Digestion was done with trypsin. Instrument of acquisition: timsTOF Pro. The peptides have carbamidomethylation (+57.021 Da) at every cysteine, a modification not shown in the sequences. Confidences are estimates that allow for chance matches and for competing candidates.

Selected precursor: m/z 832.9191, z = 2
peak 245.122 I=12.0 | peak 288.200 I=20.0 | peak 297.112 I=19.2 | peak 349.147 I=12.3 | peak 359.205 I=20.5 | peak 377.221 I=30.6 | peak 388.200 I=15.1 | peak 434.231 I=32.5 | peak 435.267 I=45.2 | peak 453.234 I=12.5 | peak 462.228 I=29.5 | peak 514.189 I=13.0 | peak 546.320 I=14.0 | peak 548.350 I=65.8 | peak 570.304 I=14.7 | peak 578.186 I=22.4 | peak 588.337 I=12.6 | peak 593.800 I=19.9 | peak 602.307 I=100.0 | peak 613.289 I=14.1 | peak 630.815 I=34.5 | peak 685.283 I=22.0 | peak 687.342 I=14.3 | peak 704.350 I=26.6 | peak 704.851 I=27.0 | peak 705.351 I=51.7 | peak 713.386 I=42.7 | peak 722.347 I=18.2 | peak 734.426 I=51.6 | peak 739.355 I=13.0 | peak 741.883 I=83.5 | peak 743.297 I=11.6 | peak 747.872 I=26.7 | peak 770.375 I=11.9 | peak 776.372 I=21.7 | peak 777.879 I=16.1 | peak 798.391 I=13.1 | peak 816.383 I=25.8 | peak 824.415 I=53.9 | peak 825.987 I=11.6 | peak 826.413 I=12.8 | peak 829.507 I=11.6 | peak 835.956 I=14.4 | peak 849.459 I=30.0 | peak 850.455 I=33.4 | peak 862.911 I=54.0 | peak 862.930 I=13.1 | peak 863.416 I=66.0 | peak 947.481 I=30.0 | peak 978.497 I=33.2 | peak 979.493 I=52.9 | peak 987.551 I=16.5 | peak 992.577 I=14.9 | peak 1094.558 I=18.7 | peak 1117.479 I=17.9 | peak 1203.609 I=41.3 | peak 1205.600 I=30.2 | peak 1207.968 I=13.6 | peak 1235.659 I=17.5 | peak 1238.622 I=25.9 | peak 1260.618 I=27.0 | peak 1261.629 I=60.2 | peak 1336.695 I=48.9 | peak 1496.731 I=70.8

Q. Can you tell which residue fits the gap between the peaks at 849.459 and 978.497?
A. gap=129.038; residue=glutamate (E); residue mass=129.043

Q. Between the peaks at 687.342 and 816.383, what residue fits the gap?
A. Gap 129.041: glutamate (E), residue mass 129.043.

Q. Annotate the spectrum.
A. 288.200: y2 +LR, 435.267: y3 +F, 548.350: y4 +L, 734.426: y5 +W, 849.459: y6 +D, 978.497: y7 +E, 1203.609: y9 +PQ, 602.307: y9++, 1260.618: y10 +G, 630.815: y10++, 704.350: y11++ +F, 747.872: y12++ +S, 776.372: y13++ +G, 462.228: b5, 687.342: b7 +PQ, 816.383: b8 +E, 1117.479: b10 +DW, 593.800: y9-NH3++, 739.355: y12-NH3++, 824.415: precursor-NH3++, 349.147: internal-GSFG, 704.851: y11++ iso1

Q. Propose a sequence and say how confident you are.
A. IGSFGPQEDWLFLR (confident, 99%)

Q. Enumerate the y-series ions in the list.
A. y2, y3, y4, y5, y6, y7, y9, y10, y11, y12 and y13.

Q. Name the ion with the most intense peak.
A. The peak at m/z 602.307 is y9++: the last 9 residues (PQEDWLFLR), charge 2+.

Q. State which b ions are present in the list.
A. b5, b7, b8 and b10.